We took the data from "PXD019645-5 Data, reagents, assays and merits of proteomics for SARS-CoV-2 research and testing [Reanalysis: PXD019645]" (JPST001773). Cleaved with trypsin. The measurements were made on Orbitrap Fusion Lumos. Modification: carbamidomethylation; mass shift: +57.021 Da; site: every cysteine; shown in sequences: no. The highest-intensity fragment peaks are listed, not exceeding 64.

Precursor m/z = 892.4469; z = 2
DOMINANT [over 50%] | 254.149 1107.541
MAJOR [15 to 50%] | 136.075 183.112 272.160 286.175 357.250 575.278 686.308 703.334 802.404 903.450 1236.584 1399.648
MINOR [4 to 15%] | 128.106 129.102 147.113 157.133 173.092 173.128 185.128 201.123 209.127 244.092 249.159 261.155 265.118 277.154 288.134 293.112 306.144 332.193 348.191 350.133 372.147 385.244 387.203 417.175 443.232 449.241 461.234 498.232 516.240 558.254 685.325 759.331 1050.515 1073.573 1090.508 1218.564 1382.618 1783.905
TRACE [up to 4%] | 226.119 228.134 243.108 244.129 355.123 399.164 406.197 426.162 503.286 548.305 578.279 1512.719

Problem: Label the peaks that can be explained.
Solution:
  147.113 y1
  261.155 y2
  332.193 y3
  461.234 y4
  575.278 y5
  703.334 y6
  802.404 y7
  903.450 y8
  1050.515 y9
  1107.541 y10
  1236.584 y11
  1399.648 y12
  1512.719 y13
  201.123 b2
  272.160 b3
  385.244 b4
  548.305 b5
  129.102 y1-H2O
  244.129 y2-NH3
  558.254 y5-NH3
  685.325 y6-H2O
  686.308 y6-NH3
  1090.508 y10-NH3
  1218.564 y11-H2O
  1382.618 y12-NH3
  183.112 b2-H2O
  254.149 b3-H2O
  173.128 a2
  357.250 a4
  157.133 int(AL-CO)
  173.092 int(TA)
  185.128 int(AL)
  228.134 int(VQ)
  243.108 int(QN)
  244.092 int(NE)
  249.159 int(LY-CO)
  265.118 int(YE-CO)
  277.154 int(LY)
  286.175 int(TAL)
  288.134 int(GFT-H2O)
  293.112 int(YE)
  306.144 int(GFT)
  348.191 int(ALY)
  350.133 int(YEG)
  372.147 int(QNE)
  406.197 int(LYE)
  449.241 int(TALY)
  136.075 imm(Y)

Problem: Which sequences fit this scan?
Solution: VTALYEGFTVQNEANK (99%)